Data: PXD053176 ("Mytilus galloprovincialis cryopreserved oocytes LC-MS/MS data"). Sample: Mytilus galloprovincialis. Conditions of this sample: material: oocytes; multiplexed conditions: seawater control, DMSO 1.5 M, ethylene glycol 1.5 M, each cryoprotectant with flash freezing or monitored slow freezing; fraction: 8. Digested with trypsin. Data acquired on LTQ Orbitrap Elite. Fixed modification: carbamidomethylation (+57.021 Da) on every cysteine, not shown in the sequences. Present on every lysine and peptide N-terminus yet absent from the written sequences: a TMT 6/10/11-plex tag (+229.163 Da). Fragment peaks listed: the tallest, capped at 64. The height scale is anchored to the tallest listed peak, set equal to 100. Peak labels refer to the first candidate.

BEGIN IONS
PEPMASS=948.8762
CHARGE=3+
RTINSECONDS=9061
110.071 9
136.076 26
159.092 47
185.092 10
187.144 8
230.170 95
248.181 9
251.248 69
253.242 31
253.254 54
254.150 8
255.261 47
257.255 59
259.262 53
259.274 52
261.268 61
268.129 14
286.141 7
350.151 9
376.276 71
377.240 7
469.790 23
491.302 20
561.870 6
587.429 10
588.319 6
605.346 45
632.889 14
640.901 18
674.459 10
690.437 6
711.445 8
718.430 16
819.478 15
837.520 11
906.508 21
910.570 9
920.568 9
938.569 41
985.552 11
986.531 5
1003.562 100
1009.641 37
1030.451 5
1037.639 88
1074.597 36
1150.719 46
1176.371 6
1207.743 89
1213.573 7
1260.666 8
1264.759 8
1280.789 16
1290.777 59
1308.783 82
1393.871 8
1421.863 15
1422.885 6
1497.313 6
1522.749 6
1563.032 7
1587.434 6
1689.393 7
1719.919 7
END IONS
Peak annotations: 376.28 (y1), 491.30 (y2), 605.35 (y3), 718.43 (y4), 819.48 (y5), 906.51 (y6), 1003.56 (y7), 1074.60 (y8), 1260.67 (y9), 587.43 (b1), 674.46 (b2), 837.52 (b3), 938.57 (b4), 469.79 (b4^2+), 1037.64 (b5), 1150.72 (b6), 1207.74 (b7), 1308.78 (b8), 1421.86 (b9), 711.45 (b9^2+), 588.32 (y3-NH3), 985.55 (y7-H2O), 986.53 (y7-NH3), 920.57 (b4-H2O), 1290.78 (b8-H2O), 910.57 (a4), 1009.64 (a5), 1280.79 (a8), 1393.87 (a9), 185.09 (int(PS)), 268.13 (int(PST-H2O)), 286.14 (int(PST)), 350.15 (int(YW)), 136.08 (imm. Y), 159.09 (imm. W), 230.17 (whole tag)
Candidates, best first:
* KSYTVIGTLYWAPSTLNDK (99%)
Modifications: only the fixed ones
Calculated monoisotopic mass: 2843.6042 Da
Error: +0.9 ppm
Bonds covered: 18 of 18
Protein: Obscurin-RhoGEF (MGAL_10B050380, A0A8B6D3Z8)
Location: 179-197
Termini: one end was not made by the enzyme